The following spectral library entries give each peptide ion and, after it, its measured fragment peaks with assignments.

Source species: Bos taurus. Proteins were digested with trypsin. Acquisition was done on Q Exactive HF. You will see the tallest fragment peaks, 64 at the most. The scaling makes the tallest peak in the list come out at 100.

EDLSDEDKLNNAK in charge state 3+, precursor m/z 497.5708
110.0716/8.2
120.0807/12.9
129.1024/100.0 y1-H2O+
130.0864/16.6 y1-NH3+
136.0757/11.5
147.1126/29.2 y1+
155.0815/3.5
157.0606/5.9
173.0926/5.0
173.1287/10.4
175.0706/3.8 internal-SD-CO
175.1184/5.0
181.0607/15.8
183.1118/4.3
199.0716/12.0
201.1230/21.7 y2-NH3+
203.0663/10.0 internal-SD
212.9593/6.0
212.9791/3.8
217.0824/7.8 a2+
218.1500/10.5 y2+
227.0662/15.5 b2-H2O+
229.1184/6.7 internal-DL
242.1856/4.6 internal-KL
245.0764/12.9 b2+
258.1447/4.1
276.1527/4.3
294.1444/7.3
312.1544/5.6
332.1917/5.7 y3+
340.1504/4.5 b3-H2O+
344.2128/3.7 y6++
401.7220/7.0 y7++
409.1682/3.8
411.2190/6.8
427.1824/3.6 b4-H2O+
433.2084/9.6
439.2144/5.6
441.7238/21.5
446.2351/12.7 y4+
447.1354/4.4 internal-SDED
457.2408/17.5 y8-H2O++
466.2449/12.0 y8++
515.2421/5.6 y9-NH3++
523.7582/29.2 y9++
533.2494/3.6
558.2697/7.3 y10-H2O++
558.7651/12.6 y10-NH3++
559.3253/16.5
567.2742/84.4 y10++
623.8171/15.0 y11++
625.2844/6.4
670.2961/4.3
681.3279/6.2 y12++
687.4153/8.2 y6+
705.3237/5.2
734.3115/4.3
736.3266/9.6
752.3539/4.9
754.3396/43.6
785.4061/4.0 y7-NH3+
802.4417/9.0 y7+
882.4330/20.0
1112.2987/3.6
Match probability: 0.99